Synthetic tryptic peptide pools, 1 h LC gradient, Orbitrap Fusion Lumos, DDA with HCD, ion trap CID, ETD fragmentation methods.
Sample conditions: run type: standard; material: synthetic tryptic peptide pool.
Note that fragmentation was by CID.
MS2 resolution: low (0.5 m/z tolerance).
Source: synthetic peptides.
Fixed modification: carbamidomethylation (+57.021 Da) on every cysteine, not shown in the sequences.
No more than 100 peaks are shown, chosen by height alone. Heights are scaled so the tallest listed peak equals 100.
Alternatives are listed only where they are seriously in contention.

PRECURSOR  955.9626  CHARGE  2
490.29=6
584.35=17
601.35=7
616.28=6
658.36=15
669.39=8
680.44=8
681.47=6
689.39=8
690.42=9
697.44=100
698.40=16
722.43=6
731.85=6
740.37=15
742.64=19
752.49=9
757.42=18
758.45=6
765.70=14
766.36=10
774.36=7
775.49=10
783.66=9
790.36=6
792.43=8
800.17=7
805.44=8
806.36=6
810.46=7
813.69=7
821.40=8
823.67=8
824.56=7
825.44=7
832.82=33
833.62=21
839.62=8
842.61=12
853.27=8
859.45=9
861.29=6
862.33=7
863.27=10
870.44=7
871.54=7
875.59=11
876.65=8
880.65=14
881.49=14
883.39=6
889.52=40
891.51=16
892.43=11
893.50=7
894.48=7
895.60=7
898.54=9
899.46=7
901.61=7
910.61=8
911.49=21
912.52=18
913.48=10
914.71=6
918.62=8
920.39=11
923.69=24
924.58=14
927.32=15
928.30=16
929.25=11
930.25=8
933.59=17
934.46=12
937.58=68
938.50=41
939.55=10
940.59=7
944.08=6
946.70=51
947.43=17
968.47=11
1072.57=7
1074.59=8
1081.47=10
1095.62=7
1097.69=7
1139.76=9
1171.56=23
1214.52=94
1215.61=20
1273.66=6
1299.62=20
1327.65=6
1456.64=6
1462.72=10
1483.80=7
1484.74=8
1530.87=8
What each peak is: y6 = 740.37; y10 = 1214.52; y11 +I = 1327.65; y12 +E = 1456.64; b5 = 584.35; b6 +I = 697.44; b9 +PYD = 1072.57; b10 +V = 1171.56; b11 +Q = 1299.62; b12 +Y = 1462.72; b14²⁺ +SD = 832.82; b15²⁺ +I = 889.52; y7-H2O = 821.40; b6-NH3 = 680.44; a6 = 669.39; precursor-H2O²⁺ = 946.70; b6 M+1 = 698.40; y10 M+1 = 1215.61
Possible sequences:
  NRLAEIPYDVQYSDID (confidence 99%)
PTMs: none | Calculated mass: 1909.9058 Da | Backbone bonds with an ion: 9 of 15 | Termini: one end was not made by the enzyme